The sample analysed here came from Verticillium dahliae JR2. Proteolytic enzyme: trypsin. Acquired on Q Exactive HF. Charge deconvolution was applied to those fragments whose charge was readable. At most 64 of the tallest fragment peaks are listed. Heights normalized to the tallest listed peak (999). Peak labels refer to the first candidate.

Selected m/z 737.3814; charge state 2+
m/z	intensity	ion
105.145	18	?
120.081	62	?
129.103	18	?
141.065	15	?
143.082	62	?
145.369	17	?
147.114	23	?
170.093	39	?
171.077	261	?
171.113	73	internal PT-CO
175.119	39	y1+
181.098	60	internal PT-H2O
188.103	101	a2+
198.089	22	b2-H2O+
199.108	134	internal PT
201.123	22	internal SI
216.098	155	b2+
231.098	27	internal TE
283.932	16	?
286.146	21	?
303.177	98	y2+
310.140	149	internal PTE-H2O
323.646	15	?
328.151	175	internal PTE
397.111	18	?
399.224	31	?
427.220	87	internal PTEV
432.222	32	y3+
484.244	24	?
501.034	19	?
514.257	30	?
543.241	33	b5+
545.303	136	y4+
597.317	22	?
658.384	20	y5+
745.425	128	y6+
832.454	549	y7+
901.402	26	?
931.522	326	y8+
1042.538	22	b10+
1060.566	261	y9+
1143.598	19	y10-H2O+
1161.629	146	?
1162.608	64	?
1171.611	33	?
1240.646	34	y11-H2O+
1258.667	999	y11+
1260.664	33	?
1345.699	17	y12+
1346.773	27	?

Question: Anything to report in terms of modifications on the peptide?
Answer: Yes - carbamidomethylation on the N-terminus.

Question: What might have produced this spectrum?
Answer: (cam)-ASPTEVSSILEQR - good

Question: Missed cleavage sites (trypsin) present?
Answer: None present.

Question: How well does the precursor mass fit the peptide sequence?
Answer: Calculation gives m/z 737.3808, hence an error of +0.8 ppm.